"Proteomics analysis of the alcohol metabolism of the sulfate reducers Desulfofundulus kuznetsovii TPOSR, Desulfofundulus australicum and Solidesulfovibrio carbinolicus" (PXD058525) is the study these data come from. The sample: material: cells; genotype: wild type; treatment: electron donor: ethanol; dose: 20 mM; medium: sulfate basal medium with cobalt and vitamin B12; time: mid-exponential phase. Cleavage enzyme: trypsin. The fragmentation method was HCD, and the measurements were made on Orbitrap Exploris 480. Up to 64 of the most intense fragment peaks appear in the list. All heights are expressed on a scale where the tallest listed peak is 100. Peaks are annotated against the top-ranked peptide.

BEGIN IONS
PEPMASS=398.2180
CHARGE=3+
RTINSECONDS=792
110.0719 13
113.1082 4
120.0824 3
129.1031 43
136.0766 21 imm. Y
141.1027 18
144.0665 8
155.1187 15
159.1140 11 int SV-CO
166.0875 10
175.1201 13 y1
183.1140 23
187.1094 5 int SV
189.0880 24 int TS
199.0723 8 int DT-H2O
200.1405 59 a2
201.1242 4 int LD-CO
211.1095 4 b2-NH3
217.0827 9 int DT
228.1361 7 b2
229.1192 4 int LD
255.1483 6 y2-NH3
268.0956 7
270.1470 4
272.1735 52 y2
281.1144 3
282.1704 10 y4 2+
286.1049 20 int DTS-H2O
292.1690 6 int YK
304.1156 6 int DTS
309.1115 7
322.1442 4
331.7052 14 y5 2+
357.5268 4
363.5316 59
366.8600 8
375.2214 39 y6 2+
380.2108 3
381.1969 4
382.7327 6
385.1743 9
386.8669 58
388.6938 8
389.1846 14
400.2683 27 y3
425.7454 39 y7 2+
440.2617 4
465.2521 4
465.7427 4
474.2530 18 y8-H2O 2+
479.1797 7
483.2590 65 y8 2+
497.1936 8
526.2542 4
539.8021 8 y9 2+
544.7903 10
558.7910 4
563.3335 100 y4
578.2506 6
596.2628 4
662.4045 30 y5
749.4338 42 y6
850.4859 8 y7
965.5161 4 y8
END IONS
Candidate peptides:
  NLDTSVYKPR	99%
Modified residues: none
Formula: C52H85N15O17
Matched intensity: 63%
Bond coverage: 9 of 9
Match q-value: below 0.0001
Protein match: MBL fold hydrolase (C3Y92_09915, A0A4V0YQU5)